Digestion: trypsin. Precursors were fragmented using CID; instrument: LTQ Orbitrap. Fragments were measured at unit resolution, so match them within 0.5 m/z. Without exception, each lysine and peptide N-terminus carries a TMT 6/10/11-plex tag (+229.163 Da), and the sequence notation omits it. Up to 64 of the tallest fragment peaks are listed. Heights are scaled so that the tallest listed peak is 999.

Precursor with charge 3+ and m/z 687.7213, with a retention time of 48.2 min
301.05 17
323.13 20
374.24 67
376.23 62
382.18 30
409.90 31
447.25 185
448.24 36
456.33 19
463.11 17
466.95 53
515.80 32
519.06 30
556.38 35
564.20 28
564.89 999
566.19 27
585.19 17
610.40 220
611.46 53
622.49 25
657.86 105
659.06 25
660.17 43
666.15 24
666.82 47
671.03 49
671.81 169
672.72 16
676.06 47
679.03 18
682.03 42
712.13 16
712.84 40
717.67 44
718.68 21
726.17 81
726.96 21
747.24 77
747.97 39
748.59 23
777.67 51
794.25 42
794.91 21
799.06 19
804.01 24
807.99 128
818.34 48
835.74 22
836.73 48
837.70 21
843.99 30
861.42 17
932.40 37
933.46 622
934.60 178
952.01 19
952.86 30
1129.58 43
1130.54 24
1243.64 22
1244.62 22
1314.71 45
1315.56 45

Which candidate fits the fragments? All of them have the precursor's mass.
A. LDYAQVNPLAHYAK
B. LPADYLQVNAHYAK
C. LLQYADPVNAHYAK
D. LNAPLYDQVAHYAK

(C)
A count of matched b and y ions gives 12 for A, 16 for B, 20 for C and 12 for D.

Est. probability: 99%
Identified fragments: y1 (376.23), y2 (447.25), y3 (610.40), y6 (932.40), y8++ (564.89), b2 (456.33), b6 (933.46), b7++ (515.80), b8 (1129.58), b11++ (726.17), b12++ (807.99), y10++ or b10++ (657.86), y2 iso1 (448.24), y3 iso1 (611.46), b6 iso1 (934.60), b8 iso1 (1130.54)